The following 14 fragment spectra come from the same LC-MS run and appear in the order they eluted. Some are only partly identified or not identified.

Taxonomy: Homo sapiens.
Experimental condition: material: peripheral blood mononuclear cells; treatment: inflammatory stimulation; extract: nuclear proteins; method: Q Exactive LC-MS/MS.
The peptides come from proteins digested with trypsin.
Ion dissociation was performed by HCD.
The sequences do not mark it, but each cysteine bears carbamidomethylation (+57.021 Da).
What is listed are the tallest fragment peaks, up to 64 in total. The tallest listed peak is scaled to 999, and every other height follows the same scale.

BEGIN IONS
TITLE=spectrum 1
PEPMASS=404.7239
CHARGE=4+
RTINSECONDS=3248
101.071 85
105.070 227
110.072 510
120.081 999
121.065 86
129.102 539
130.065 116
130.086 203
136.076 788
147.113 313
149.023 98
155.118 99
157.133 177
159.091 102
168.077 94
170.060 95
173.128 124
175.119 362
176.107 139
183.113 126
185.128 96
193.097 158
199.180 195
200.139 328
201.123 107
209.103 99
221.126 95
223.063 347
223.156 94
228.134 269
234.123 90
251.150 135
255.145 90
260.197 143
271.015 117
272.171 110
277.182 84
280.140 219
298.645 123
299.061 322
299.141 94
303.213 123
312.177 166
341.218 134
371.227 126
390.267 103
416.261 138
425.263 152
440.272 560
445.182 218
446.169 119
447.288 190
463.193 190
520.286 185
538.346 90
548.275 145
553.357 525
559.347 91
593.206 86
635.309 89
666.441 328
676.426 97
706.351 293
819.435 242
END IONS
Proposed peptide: QGYNM[+15.9949]LNLLIHRK
Confidence: 99%
Matched peaks:
147.113	y1+
303.213	y2+
440.272	y3+
553.357	y4+
277.182	y4++
666.441	y5+
390.267	y6++
447.288	y7++
463.193	b4+
129.102	y1-H2O+
130.086	y1-NH3+
168.077	b2-H2O+
445.182	b4-H2O+
446.169	b4-NH3+
593.206	b5-NH3+
101.071	a1+
341.218	int. LNL
110.072	immonium H
136.076	immonium Y

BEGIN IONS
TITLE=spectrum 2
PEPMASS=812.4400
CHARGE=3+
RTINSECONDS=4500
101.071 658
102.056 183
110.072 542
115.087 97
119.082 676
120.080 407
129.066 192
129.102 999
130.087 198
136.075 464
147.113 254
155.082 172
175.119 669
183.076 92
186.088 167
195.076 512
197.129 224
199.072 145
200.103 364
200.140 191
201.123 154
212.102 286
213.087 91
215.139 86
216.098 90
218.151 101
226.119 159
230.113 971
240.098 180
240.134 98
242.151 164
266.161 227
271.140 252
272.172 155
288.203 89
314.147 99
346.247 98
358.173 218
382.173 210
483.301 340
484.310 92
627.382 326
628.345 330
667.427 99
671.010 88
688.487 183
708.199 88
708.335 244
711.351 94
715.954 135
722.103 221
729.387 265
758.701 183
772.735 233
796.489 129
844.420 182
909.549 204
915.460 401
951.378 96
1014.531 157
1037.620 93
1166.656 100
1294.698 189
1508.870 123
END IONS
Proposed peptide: TQQAAQANITLQEQIEAIHKAK picked at isotope +1
Confidence: 85%
Matched peaks:
147.113	y1+
218.151	y2+
346.247	y3+
483.301	y4+
242.151	y4++
667.427	y6+
909.549	y8+
1037.620	y9+
1166.656	y10+
1294.698	y11+
1508.870	y13+
230.113	b2+
358.173	b3+
129.102	y1-H2O+
130.087	y1-NH3+
200.140	y2-H2O+
201.123	y2-NH3+
212.102	b2-H2O+
213.087	b2-NH3+
271.140	int. QAA
314.147	int. QAN
101.071	immonium Q
102.056	immonium E
110.072	immonium H

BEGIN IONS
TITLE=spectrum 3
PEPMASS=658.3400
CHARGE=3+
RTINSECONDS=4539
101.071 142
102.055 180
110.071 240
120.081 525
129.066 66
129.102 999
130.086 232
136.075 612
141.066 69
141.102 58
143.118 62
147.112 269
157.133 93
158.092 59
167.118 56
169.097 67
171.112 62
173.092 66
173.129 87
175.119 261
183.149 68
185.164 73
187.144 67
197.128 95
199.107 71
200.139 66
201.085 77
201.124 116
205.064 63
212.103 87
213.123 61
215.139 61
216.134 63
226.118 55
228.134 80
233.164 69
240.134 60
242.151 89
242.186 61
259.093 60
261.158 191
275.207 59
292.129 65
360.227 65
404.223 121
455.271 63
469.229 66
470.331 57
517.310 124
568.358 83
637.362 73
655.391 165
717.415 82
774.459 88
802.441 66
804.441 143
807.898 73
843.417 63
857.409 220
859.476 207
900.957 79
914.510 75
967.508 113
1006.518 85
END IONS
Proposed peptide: RLQGISFGM[+15.9949]YSAEELKK
Confidence: 90%
Matched peaks:
147.112	y1+
275.207	y2+
717.415	y6+
804.441	y7+
967.508	y8+
455.271	b4+
568.358	b5+
655.391	b6+
859.476	b8+
1006.518	b9+
129.102	y1-H2O+
130.086	y1-NH3+
843.417	y15-H2O++
292.129	int. SFG
101.071	immonium Q
102.055	immonium E
120.081	immonium F
136.075	immonium Y

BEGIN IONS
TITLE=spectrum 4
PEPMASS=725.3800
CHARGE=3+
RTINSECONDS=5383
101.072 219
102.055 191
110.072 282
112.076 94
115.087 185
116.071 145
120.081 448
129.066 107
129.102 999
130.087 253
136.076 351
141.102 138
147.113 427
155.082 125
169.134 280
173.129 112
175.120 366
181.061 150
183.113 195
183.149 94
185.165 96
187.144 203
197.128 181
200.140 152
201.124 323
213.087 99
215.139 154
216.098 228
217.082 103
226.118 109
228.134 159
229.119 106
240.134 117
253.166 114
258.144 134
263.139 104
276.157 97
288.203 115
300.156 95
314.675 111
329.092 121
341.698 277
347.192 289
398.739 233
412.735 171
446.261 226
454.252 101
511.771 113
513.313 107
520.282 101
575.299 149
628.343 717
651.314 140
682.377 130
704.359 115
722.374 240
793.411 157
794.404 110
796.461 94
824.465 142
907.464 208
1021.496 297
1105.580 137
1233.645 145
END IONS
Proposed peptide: LRKDDPVTNLNNAFEVAEK picked at isotope +1
Confidence: 90%
Matched peaks:
147.113	y1+
276.157	y2+
347.192	y3+
446.261	y4+
575.299	y5+
722.374	y6+
793.411	y7+
1021.496	y9+
513.313	b4+
628.343	b5+
314.675	b5++
824.465	b7+
412.735	b7++
520.282	b9++
129.102	y1-H2O+
130.087	y1-NH3+
258.144	y2-H2O+
704.359	y6-H2O+
253.166	b2-NH3+
454.252	b8-H2O++
511.771	b9-NH3++
300.156	int. EVA
102.055	immonium E
120.081	immonium F

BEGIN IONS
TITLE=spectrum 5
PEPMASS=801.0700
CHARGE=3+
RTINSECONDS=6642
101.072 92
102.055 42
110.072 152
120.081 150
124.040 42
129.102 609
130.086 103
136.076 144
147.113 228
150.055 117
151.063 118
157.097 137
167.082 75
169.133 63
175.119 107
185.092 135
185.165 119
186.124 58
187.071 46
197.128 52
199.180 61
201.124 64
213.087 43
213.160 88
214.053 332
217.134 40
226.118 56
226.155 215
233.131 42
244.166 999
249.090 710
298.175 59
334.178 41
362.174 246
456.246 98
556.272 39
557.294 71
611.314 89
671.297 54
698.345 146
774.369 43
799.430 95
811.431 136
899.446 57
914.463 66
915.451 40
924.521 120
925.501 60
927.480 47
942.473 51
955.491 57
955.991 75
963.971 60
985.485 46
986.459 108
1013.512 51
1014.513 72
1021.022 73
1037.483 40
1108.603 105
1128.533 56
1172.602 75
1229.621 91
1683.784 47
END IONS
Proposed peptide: TM[+15.9949]IISPERLDPFADGGKTPDPK
Confidence: 90%
Matched peaks:
147.113	y1+
244.166	y2+
456.246	y4+
557.294	y5+
799.430	y8+
914.463	y9+
985.485	y10+
1229.621	y12+
963.971	y18++
249.090	b2+
362.174	b3+
1172.602	b10+
129.102	y1-H2O+
130.086	y1-NH3+
226.155	y2-H2O+
185.092	b2-CH4SO+
298.175	b3-CH4SO+
1108.603	b10-CH4SO+
1013.512	b19-NH3++
334.178	a3+
186.124	int. GK
187.071	int. AD
201.124	int. IS
213.087	int. DP
611.314	int. PERLD
102.055	immonium E
120.081	immonium F

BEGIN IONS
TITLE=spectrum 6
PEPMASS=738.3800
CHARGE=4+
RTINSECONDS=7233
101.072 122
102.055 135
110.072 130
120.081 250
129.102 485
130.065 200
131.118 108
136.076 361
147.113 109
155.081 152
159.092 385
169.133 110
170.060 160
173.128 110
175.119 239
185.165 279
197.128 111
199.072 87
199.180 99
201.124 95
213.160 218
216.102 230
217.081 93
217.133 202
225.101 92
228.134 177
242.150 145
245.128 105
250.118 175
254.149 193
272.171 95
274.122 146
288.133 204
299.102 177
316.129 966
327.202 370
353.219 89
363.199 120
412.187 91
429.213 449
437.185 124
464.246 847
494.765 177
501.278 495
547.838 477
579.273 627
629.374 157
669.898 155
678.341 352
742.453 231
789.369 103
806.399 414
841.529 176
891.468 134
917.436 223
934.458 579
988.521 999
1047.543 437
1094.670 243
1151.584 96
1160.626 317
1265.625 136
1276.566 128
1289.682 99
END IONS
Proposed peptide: EDSENKDHAGEISSLPFPGVVLKPAASR
Confidence: 90%
Matched peaks:
175.119	y1+
501.278	y5+
629.374	y6+
742.453	y7+
841.529	y8+
1094.670	y11+
547.838	y11++
669.898	y13++
1265.625	b24-NH3++
102.055	a1+
217.081	a2+
110.072	immonium H
120.081	immonium F

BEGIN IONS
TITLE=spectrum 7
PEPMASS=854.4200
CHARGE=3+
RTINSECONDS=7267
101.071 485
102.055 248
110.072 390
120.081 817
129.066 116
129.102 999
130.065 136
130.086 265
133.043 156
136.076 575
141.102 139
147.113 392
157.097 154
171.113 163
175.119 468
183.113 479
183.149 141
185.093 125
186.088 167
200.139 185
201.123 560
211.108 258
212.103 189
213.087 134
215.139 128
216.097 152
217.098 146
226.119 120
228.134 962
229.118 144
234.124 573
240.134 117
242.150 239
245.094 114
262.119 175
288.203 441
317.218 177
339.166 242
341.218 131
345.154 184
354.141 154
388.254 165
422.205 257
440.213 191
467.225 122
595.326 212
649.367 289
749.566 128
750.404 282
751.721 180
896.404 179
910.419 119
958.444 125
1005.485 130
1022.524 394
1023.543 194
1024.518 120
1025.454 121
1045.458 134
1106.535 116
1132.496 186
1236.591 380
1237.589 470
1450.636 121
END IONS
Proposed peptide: EVQTVSEHIQNCLGSQTGGFAGIK picked at isotope +1
Confidence: 85%
Matched peaks:
147.113	y1+
317.218	y3+
388.254	y4+
649.367	y7+
1022.524	y11+
229.118	b2+
910.419	b8+
129.102	y1-H2O+
130.086	y1-NH3+
211.108	b2-H2O+
339.166	b3-H2O+
440.213	b4-H2O+
102.055	a1+
201.123	a2+
216.097	int. TGG
242.150	int. AGI
262.119	int. GGF
354.141	int. SEH
467.225	int. SEHI
101.071	immonium Q
110.072	immonium H
120.081	immonium F
133.043	immonium C(cam)

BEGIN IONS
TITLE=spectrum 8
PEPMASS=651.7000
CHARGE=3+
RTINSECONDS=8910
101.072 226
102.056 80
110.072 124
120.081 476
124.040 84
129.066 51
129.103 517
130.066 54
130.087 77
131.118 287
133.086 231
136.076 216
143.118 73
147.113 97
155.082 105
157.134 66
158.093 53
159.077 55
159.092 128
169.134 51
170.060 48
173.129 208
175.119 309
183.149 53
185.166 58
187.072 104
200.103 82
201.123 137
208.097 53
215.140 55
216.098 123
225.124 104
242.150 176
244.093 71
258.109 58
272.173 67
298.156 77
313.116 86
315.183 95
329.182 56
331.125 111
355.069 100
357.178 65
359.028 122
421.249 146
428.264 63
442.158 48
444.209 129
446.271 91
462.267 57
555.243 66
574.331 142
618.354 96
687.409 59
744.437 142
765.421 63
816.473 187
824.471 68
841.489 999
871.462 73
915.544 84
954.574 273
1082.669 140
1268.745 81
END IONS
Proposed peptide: LQDSQLWKLPGLQATVR
Confidence: 99%
Matched peaks:
175.119	y1+
446.271	y4+
574.331	y5+
687.409	y6+
744.437	y7+
841.489	y8+
421.249	y8++
954.574	y9+
1082.669	y10+
1268.745	y11+
242.150	b2+
357.178	b3+
444.209	b4+
158.093	y1-NH3+
428.264	y4-H2O+
824.471	y8-NH3+
225.124	b2-NH3+
555.243	b5-NH3+
329.182	a3+
313.116	int. QDS-H2O
331.125	int. QDS
101.072	immonium Q
159.092	immonium W

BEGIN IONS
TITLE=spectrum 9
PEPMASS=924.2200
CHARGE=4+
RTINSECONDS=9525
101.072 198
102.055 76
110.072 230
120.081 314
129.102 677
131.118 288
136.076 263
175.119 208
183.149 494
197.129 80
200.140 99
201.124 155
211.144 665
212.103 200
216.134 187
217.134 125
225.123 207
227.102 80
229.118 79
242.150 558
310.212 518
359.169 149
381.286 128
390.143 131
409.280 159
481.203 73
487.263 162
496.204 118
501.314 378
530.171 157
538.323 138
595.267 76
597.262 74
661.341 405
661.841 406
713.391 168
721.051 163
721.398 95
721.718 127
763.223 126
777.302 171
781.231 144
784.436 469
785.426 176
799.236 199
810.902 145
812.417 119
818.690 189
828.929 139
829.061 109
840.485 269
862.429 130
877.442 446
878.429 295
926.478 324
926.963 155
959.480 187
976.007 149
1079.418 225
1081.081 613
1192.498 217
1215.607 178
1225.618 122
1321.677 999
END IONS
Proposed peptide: LQPFNSSEDSTN[+0.9840]LVPLVVESSKPPEVDAPDKTPR
Confidence: 35%
Not ruled out: LQPFN[+0.9840]SSEDSTNLVPLVVESSKPPEVDAPDKTPR (30%); LQPFNSSEDSTNLVPLVVESSKPPEVDAPDKTPR picked at isotope +1 (20%)
Matched peaks (best match):
175.119	y1+
501.314	y4+
713.391	y6+
784.436	y7+
1321.677	y12+
661.341	y12++
812.417	y15++
926.478	y17++
976.007	y18++
1081.081	y20++
721.051	y20+++
242.150	b2+
225.123	b2-NH3+
310.212	int. LVP
359.169	int. PFN
409.280	int. VPLV
538.323	int. PLVVE
101.072	immonium Q
102.055	immonium E
120.081	immonium F
661.841	y12++ isotope

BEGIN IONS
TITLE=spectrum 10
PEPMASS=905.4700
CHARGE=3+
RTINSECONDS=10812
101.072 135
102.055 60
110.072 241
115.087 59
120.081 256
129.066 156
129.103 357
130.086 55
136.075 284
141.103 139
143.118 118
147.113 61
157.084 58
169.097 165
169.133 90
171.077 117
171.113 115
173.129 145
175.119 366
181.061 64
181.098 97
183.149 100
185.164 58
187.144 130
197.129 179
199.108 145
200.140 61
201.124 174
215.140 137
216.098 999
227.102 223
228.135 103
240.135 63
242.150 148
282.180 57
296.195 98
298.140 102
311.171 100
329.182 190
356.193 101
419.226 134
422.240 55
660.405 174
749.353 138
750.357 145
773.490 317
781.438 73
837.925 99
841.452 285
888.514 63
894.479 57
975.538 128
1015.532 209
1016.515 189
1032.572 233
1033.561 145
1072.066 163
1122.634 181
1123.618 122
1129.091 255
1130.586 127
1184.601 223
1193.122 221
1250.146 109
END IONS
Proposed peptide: TNIQ[+0.9840]NLNQLREDELGSDISALTLR
Confidence: 65%
Not ruled out: TNIQNLNQLREDELGSDISALTLR picked at isotope +1 (25%); TNIQN[+0.9840]LNQLREDELGSDISALTLR (5%)
Matched peaks (best match):
175.119	y1+
660.405	y6+
773.490	y7+
888.514	y8+
975.538	y9+
1032.572	y10+
837.925	y15++
894.479	y16++
1015.532	y18++
1072.066	y19++
1129.091	y20++
1250.146	y22++
216.098	b2+
329.182	b3+
1184.601	y21-H2O++
311.171	b3-H2O+
356.193	int. LNQ
101.072	immonium Q
102.055	immonium E

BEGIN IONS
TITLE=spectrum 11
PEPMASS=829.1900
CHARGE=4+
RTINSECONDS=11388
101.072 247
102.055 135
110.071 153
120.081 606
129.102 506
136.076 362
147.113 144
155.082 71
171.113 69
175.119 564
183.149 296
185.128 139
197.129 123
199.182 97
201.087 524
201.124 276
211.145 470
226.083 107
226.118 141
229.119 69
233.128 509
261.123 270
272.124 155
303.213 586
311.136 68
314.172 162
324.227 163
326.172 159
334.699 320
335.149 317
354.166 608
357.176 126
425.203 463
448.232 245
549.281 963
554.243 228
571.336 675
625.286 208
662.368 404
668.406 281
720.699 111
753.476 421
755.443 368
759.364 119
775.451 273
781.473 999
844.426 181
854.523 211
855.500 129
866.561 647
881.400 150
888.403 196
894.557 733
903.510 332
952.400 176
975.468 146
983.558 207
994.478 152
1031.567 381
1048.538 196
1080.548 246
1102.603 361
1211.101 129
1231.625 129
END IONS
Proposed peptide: RFPVAPLIPYPLITKEDINAIEM[+15.9949]EEDKR
Confidence: 90%
Matched peaks:
175.119	y1+
303.213	y2+
952.400	y7+
1080.548	y18++
720.699	y18+++
571.336	b5+
334.699	b6++
781.473	b7+
894.557	b8+
759.364	y6-CH4SO+
888.403	y7-CH4SO+
753.476	a7+
866.561	a8+
314.172	int. AIE
324.227	int. PLI
102.055	immonium E
120.081	immonium F
136.076	immonium Y

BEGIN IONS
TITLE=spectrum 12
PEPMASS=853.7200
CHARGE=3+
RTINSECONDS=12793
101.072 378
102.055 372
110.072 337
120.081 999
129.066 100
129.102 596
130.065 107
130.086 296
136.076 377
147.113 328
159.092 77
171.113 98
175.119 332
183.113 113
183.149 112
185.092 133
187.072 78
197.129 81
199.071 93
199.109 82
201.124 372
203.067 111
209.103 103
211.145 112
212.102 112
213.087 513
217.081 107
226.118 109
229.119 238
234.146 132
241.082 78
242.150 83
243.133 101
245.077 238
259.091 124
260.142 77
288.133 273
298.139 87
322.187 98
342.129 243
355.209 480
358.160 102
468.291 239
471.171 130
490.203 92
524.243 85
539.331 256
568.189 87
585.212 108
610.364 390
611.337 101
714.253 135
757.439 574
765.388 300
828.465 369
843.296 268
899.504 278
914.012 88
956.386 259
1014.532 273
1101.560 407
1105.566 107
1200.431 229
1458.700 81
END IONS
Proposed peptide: GSPDEEN[+0.9840]EEIEDLSDAAFAALHAK
Confidence: 55%
Not ruled out: GSPDEENEEIEDLSDAAFAALHAK picked at isotope +1 (30%)
Matched peaks (best match):
147.113	y1+
355.209	y3+
468.291	y4+
539.331	y5+
610.364	y6+
757.439	y7+
828.465	y8+
899.504	y9+
1014.532	y10+
1101.560	y11+
1458.700	y14+
129.102	y1-H2O+
130.086	y1-NH3+
201.124	y2-NH3+
185.092	int. SP
187.072	int. DA
203.067	int. SD
209.103	int. HA
213.087	int. PD
217.081	int. DE-CO
229.119	int. DL
241.082	int. EE-H2O
243.133	int. EI
245.077	int. DE
259.091	int. EE
322.187	int. ALH
342.129	int. PDE
358.160	int. IED
471.171	int. PDEE
102.055	immonium E
110.072	immonium H
120.081	immonium F

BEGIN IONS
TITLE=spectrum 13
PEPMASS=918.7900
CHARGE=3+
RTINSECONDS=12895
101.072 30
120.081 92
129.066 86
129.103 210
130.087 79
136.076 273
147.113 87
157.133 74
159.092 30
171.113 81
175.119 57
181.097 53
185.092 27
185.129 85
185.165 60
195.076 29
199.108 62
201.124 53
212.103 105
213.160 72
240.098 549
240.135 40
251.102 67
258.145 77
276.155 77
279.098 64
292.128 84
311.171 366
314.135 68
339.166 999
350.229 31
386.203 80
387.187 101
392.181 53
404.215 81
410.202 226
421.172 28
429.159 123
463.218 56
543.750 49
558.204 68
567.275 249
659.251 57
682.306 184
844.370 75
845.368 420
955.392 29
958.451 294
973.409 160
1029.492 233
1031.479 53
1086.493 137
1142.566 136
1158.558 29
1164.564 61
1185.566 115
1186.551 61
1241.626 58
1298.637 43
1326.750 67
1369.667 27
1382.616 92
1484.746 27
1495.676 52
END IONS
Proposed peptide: QQVAPTDDETGKELVLALYDYQEK picked at isotope +1
Confidence: 90%
Matched peaks:
147.113	y1+
276.155	y2+
404.215	y3+
567.275	y4+
682.306	y5+
845.368	y6+
958.451	y7+
1029.492	y8+
1142.566	y9+
129.103	y1-H2O+
130.087	y1-NH3+
258.145	y2-H2O+
386.203	y3-H2O+
387.187	y3-NH3+
240.098	b2-NH3+
339.166	b3-NH3+
410.202	b4-NH3+
1382.616	b13-NH3+
1495.676	b14-NH3+
101.072	a1+
157.133	int. LA-CO
171.113	int. VA
181.097	int. PT-H2O
185.129	int. LA
185.165	int. LV-CO
199.108	int. PT
213.160	int. LV
251.102	int. YD-CO
279.098	int. YD
292.128	int. YQ
314.135	int. PTD
392.181	int. LYD
421.172	int. YQE
429.159	int. PTDD
463.218	int. ALYD
558.204	int. PTDDE
659.251	int. PTDDET
136.076	immonium Y

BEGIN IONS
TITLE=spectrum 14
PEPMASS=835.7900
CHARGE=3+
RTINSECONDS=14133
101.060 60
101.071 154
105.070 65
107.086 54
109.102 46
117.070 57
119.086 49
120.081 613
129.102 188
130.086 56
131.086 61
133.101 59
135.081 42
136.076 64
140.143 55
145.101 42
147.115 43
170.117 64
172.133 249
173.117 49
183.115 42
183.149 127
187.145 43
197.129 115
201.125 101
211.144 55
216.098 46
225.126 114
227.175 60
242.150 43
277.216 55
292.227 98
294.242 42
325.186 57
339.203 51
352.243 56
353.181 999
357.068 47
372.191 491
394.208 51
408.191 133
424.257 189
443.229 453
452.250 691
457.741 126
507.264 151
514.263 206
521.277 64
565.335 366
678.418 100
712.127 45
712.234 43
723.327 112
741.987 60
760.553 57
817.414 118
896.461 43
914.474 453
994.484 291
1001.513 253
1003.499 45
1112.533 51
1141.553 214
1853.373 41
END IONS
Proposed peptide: QLQVLLLENNPLQSPPAQICTK picked at isotope +1
Confidence: 80%
Not ruled out: Q[+0.9840]LQVLLLENNPLQSPPAQICTK (10%)
Matched peaks (best match):
147.115	y1+
408.191	y3+
521.277	y4+
817.414	y7+
914.474	y8+
457.741	y8++
1001.513	y9+
242.150	b2+
129.102	y1-H2O+
130.086	y1-NH3+
896.461	y8-H2O+
1112.533	y10-NH3+
225.126	b2-NH3+
353.181	b3-NH3+
452.250	b4-NH3+
565.335	b5-NH3+
678.418	b6-NH3+
101.071	a1+
183.149	int. PL-CO
211.144	int. PL
216.098	int. QS
227.175	int. LL
325.186	int. NPL
339.203	int. PLQ
394.208	int. PPAQ